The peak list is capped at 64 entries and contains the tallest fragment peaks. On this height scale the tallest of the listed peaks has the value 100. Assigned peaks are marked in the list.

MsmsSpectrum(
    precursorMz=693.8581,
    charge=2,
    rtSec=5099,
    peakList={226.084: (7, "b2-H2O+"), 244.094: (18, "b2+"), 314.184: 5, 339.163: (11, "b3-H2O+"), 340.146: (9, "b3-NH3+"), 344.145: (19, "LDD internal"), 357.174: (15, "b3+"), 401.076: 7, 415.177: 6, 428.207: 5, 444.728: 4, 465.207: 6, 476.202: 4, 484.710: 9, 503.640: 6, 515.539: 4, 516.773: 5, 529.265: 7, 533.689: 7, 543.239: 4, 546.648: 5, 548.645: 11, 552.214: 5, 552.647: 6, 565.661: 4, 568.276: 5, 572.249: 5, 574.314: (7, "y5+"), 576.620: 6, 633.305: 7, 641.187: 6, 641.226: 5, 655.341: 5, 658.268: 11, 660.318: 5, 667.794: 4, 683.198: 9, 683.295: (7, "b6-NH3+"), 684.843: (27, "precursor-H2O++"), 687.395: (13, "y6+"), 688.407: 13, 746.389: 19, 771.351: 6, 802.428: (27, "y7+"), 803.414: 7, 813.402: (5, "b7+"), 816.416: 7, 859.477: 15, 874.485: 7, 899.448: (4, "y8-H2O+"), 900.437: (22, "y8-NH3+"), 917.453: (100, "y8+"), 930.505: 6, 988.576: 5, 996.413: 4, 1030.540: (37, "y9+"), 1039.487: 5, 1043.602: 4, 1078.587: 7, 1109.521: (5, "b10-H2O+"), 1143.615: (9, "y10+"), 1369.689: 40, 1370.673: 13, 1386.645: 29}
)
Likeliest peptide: QDLLDDLDQALK (very high, 99%)
Modified residues: none | Theoretical neutral mass: 1385.7038 Da | Mass error: -1.6 ppm | Intensity explained: 48% | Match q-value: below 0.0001 | Precursor neutral mass: 1385.702 Da

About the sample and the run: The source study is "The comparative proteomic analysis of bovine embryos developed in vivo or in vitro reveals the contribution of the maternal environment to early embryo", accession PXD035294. Sample origin: Bos taurus. Peptides were generated by digestion with trypsin. The mass spectrometer was timsTOF.